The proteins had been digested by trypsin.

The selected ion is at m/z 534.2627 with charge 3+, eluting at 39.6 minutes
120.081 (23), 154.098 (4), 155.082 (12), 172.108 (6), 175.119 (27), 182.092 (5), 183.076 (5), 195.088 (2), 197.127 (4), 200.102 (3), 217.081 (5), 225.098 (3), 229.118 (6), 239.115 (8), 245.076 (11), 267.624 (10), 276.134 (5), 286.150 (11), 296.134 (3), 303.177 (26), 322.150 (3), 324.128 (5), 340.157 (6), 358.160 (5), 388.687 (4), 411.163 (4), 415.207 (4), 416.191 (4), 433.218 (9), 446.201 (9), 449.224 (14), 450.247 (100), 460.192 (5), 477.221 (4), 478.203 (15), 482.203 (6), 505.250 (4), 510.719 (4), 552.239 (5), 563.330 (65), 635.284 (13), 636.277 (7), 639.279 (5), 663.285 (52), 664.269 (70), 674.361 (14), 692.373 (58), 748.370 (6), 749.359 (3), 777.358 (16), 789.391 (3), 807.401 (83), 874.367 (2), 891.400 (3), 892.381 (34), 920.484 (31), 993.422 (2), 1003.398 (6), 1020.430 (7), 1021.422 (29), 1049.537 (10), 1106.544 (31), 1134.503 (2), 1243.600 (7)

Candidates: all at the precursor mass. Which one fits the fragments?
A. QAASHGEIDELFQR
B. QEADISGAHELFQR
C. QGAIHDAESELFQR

Candidate A, QAASHGEIDELFQR.

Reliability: confident
Peak assignments: 120.081 -> Imm-F, 172.108 -> a2, 175.119 -> y1, 182.092 -> b2-H2O, 183.076 -> b2-NH3, 195.088 -> int. HG, 200.102 -> b2, 217.081 -> int. DE-CO, 225.098 -> int. SH, 229.118 -> int. ID, 239.115 -> b5-H2O 2+, 245.076 -> int. DE, 267.624 -> b6-H2O 2+, 276.134 -> int. FQ, 286.150 -> y2-NH3, 296.134 -> int. ASH, 303.177 -> y2, 324.128 -> int. HGE, 340.157 -> b4-H2O, 358.160 -> int. EID, 388.687 -> b8-H2O 2+, 411.163 -> int. SHGE, 433.218 -> y3-NH3, 446.201 -> b9-H2O 2+, 450.247 -> y3, 477.221 -> b5-H2O, 478.203 -> b5-NH3, 510.719 -> b10-H2O 2+, 563.330 -> y4, 663.285 -> b7-H2O, 664.269 -> b7-NH3, 674.361 -> y5-H2O, 692.373 -> y5, 777.358 -> b8-NH3, 789.391 -> y6-H2O, 807.401 -> y6, 891.400 -> b9-H2O, 892.381 -> b9-NH3, 920.484 -> y7, 1020.430 -> b10-H2O, 1021.422 -> b10-NH3, 1049.537 -> y8, 1106.544 -> y9, 1134.503 -> b11-NH3, 1243.600 -> y10